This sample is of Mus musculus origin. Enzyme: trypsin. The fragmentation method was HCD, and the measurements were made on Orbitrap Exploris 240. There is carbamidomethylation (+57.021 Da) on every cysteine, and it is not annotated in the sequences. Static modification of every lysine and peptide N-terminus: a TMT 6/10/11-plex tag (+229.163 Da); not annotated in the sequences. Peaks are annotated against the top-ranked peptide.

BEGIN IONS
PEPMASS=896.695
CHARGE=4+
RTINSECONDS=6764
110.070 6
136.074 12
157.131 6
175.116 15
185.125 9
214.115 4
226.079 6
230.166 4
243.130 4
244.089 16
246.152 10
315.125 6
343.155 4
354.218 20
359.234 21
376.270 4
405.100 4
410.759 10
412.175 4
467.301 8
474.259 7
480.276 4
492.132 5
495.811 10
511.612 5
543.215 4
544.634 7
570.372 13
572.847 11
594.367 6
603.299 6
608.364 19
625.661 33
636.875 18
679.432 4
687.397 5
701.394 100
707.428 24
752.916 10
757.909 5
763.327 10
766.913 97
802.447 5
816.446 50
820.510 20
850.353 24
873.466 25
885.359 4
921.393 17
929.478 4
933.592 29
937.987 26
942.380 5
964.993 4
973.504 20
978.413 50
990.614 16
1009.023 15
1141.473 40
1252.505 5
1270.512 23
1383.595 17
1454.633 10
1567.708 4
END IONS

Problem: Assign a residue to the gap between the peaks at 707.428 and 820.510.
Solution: That is a gap of 113.082, so it matches leucine or isoleucine (L/I) (residue mass 113.084).

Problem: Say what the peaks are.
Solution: 175.116 = y1 +R; 246.152 = y2 +A; 359.234 = y3 +I; 474.259 = y4 +D; 603.299 = y5 +E; 763.327 = y6 +C; 850.353 = y7 +S; 921.393 = y8 +A; 978.413 = y9 +G; 1141.473 = y10 +Y; 1270.512 = y11 +E; 1383.595 = y12 +L; 1454.633 = y13 +A; 1567.708 = y14 +L; 570.372 = b4; 707.428 = b5 +H; 354.218 = b5^2; 820.510 = b6 +I; 410.759 = b6^2; 933.592 = b7 +L; 467.301 = b7^2; 990.614 = b8 +G; 495.811 = b8^2; 572.847 = b10^2 +PG; 608.364 = b11^2 +A; 636.875 = b12^2 +G; 701.394 = b13^2 +E; 766.913 = b14^2 +M; 816.446 = b15^2 +V; 873.466 = b16^2 +N; 937.987 = b17^2 +E; 973.504 = b18^2 +A; 1009.023 = b19^2 +A; 1252.505 = y11-H2O; 757.909 = b14-H2O^2; 929.478 = b17-NH3^2; 964.993 = b18-NH3^2; 679.432 = a5; 157.131 = AL-CO internal; 185.125 = AL internal; 214.115 = VN internal; 226.079 = NE-H2O internal; 243.130 = LE internal; 244.089 = NE internal; 315.125 = NEA internal; 343.155 = VNE internal; 405.100 = CED internal; 412.175 = PGAGE internal; 492.132 = SCED internal; 543.215 = PGAGEM internal; 110.070 = imm(H); 136.074 = imm(Y); 230.166 = tag ion

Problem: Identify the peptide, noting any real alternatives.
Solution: VLGAHILGPGAGEMVNEAALALEYGASCEDIAR, 99%

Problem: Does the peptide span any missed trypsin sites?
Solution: There are none.

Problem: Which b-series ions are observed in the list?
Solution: b4, b5, b6, b7, b8, b10, b11, b12, b13, b14, b15, b16, b17, b18 and b19.

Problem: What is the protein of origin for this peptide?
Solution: Dihydrolipoyl dehydrogenase, mitochondrial (Dld, O08749), residues 450 to 482.

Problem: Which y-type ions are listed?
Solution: y1, y2, y3, y4, y5, y6, y7, y8, y9, y10, y11, y12, y13 and y14.